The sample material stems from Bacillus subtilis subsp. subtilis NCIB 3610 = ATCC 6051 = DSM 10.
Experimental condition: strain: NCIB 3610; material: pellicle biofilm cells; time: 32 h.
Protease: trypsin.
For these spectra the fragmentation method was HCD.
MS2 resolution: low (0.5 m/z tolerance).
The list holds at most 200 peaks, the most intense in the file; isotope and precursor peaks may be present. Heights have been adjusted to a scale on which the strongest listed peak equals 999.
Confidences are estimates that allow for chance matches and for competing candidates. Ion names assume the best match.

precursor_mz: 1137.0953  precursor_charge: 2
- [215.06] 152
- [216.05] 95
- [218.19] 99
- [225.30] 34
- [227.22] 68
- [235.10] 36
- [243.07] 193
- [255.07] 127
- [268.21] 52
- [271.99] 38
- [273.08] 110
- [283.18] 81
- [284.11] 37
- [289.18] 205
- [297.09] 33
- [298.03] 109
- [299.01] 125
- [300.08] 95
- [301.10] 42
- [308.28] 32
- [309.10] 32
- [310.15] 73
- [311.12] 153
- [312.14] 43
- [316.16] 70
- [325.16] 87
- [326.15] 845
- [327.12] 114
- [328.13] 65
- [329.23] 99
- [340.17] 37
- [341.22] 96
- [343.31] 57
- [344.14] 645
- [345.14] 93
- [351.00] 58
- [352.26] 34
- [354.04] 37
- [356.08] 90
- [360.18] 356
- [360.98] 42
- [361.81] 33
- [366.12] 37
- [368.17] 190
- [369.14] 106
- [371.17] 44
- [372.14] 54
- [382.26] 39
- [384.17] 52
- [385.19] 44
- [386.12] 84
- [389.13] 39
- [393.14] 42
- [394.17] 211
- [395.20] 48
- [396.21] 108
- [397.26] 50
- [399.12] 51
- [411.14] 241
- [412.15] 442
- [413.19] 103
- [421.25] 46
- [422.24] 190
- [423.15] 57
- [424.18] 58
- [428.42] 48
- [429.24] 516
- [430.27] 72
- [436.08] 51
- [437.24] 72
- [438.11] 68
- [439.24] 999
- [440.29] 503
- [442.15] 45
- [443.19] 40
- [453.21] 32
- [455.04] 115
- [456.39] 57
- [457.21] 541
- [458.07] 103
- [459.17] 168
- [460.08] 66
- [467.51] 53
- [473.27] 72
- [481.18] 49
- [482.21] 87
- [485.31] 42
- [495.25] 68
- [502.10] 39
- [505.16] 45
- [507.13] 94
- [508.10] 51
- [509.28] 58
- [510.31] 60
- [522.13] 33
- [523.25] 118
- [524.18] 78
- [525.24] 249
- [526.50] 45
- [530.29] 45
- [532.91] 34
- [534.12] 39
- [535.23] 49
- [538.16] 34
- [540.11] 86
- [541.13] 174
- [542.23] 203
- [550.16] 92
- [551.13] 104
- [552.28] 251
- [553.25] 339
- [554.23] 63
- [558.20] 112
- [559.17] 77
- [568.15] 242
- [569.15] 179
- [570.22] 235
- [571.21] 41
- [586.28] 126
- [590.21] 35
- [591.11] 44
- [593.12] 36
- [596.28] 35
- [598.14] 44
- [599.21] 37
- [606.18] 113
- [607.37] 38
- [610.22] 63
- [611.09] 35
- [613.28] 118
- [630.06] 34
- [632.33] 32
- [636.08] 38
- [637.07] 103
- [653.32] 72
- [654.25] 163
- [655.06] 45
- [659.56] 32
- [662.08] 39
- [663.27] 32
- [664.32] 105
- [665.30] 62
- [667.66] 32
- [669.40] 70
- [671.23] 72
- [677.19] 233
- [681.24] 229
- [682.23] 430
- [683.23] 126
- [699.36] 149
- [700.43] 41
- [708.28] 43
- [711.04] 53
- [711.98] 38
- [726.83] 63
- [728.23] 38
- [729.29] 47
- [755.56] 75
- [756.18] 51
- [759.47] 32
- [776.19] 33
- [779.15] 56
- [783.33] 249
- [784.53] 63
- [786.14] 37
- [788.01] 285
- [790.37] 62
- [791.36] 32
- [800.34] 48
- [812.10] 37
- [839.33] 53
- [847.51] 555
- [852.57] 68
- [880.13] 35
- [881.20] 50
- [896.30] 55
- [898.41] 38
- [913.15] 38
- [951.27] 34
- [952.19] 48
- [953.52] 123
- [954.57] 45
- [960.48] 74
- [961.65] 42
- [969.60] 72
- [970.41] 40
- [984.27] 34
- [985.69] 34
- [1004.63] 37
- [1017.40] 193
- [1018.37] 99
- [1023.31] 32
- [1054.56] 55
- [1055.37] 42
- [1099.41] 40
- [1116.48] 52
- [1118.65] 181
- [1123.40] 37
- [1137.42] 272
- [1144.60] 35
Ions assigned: 218.19 -> y2 +AK | 289.18 -> y3 +A | 360.18 -> y4 +A | 459.17 -> y5 +V | 606.18 -> y6 +M(+15.99) | 677.19 -> y7 +A | 790.37 -> y8 +L | 847.51 -> y9 +G | 960.48 -> y10 +I | 1017.40 -> y11 +G | 1118.65 -> y12 +T | 788.01 -> y17^2 | 243.07 -> b3 +AGN | 344.14 -> b4 +T | 457.21 -> b5 +I | 570.22 -> b6 +I | 699.36 -> b7 +E | 326.15 -> b4-H2O | 439.24 -> b5-H2O | 552.28 -> b6-H2O | 553.25 -> b6-NH3 | 681.24 -> b7-H2O | 682.23 -> b7-NH3 | 215.06 -> a3 | 316.16 -> a4 | 429.24 -> a5 | 542.23 -> a6 | 458.07 -> b5 iso1 | 460.08 -> y5 iso1 | 554.23 -> b6-NH3 iso1 | 571.21 -> b6 iso1 | 607.37 -> y6 iso1 | 683.23 -> b7-NH3 iso1 | 700.43 -> b7 iso1 | 791.36 -> y8 iso1 | 961.65 -> y10 iso1 | 1018.37 -> y11 iso1
Match: AGNTIIEPTSGNTGIGLAM(+15.99)VAAAK (almost certain)
PTMs: oxidation on M19; Molecular formula: C96H165N27O34S; Calculated monoisotopic mass: 2272.1733 Da; Precursor error: +1.2 ppm; Matched intensity: 43%; Bonds covered: 16 of 23; Order taken from the database: A1-N3, P8-N12, A23-K24